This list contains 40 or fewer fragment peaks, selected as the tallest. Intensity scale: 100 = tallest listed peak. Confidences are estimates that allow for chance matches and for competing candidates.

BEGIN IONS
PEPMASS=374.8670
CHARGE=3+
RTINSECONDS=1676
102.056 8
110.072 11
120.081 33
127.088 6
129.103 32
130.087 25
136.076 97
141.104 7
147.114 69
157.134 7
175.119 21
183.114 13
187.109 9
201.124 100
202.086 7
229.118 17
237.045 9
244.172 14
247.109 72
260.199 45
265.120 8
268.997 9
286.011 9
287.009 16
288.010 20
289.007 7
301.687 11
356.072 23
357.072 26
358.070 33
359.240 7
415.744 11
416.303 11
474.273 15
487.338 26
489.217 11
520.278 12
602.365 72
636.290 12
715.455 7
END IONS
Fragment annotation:
147.114,y1 +K
416.303,y3 +LR
487.338,y4 +A
244.172,y4(2+)
602.365,y5 +D
301.687,y5(2+)
715.455,y6 +I
415.744,y7(2+) +D
129.103,y1-H2O
130.087,y1-NH3
102.056,a1
265.120,a2
136.076,imm Y
First choice: EYDIDALRK (0.98)
Mods: none
Molecular formula: C49H79N13O17
Monoisotopic mass: 1121.5717 Da
Bond coverage: 6 of 8
Residues whose order the peaks leave open: E1-Y2, L7-R8

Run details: The sample comes from Saccharomyces cerevisiae. Enzyme used for proteolysis: trypsin. The fragments were produced by HCD.